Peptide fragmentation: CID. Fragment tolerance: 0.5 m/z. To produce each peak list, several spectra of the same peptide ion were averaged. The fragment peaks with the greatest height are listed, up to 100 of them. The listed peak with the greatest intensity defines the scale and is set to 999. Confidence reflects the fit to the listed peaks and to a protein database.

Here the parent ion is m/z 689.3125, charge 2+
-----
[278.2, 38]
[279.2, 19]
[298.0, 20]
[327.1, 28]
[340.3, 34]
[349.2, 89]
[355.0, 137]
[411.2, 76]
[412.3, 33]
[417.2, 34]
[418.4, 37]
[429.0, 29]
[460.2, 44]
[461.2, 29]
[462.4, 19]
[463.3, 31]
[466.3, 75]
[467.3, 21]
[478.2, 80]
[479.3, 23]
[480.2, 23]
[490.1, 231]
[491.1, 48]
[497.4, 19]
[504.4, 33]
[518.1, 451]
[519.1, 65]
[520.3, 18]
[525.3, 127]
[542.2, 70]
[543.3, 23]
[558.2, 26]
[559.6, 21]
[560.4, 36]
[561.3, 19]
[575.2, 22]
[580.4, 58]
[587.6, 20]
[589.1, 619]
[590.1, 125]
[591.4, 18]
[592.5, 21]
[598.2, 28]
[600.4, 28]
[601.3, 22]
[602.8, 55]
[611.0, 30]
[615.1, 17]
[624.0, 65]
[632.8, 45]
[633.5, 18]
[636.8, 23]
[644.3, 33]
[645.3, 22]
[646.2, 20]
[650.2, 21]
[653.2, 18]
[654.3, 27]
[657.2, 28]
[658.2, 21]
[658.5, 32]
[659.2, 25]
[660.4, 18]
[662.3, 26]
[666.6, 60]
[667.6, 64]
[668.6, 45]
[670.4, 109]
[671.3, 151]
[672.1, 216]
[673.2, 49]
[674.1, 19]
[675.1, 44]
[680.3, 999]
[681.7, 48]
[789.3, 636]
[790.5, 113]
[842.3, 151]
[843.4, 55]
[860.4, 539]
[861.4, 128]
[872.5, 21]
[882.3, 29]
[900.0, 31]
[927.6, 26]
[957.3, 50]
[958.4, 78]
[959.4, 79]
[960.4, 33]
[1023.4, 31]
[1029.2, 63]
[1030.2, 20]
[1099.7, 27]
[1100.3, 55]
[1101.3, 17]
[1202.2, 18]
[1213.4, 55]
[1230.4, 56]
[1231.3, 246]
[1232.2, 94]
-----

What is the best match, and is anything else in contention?
C(+39.99)GPGYATPLEAMK
Confidence in the match: 99%

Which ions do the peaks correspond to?
* 278.2 = y2
* 298.0 = b3
* 327.1 = a4
* 349.2 = y3
* 355.0 = b4
* 460.2 = y4-H2O
* 478.2 = y4
* 479.3 = y4 iso1
* 490.1 = a5
* 518.1 = b5
* 519.1 = b5 iso1
* 589.1 = b6
* 590.1 = b6 iso1
* 671.3 = y6-NH3
* 672.1 = b7-H2O
* 673.2 = b7-H2O iso1
* 680.3 = precursor-H2O++
* 789.3 = y7
* 842.3 = y8-H2O
* 860.4 = y8
* 861.4 = y8 iso1
* 882.3 = b9-H2O
* 1023.4 = y9
* 1100.3 = b11
* 1101.3 = b11 iso1
* 1213.4 = b12-H2O
* 1231.3 = b12
* 1232.2 = b12 iso1

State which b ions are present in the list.
b3, b4, b5, b6, b11 and b12.